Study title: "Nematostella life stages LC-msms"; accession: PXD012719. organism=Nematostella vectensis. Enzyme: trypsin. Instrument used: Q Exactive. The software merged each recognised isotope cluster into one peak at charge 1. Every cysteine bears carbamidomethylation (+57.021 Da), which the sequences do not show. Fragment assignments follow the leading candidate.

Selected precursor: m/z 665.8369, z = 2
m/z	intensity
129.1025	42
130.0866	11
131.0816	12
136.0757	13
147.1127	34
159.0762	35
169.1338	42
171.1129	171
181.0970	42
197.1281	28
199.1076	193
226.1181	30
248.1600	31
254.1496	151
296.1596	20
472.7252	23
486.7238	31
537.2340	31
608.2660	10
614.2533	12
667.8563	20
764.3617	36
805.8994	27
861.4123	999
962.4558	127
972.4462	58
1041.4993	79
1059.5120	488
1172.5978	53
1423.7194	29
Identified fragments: 147.11 is y1 | 248.16 is y2 | 537.23 is y4 | 608.27 is y5 | 764.36 is y7 | 861.41 is y8 | 962.46 is y9 | 1059.51 is y10 | 1172.60 is y11 | 159.08 is b2 | 129.10 is y1-H2O | 130.09 is y1-NH3 | 472.73 is y9-H2O^2 | 1041.50 is y10-H2O | 254.15 is b3-H2O | 131.08 is a2 | 169.13 is internal PV-CO | 171.11 is internal PT-CO | 181.10 is internal PT-H2O | 197.13 is internal PV | 199.11 is internal PT | 296.16 is internal PTP
Candidate peptides: {"ASLPTPVGACETK": "high"}
Modified residues: only the fixed ones; Chemical formula: C56H95N15O20S; Precursor mass error: -0.5 ppm; Backbone bonds with an ion: 9 of 12; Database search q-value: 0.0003; Measured neutral mass: 1329.659 Da; Residues the ladder does not order: A1-S2, V7-G8, C10-E11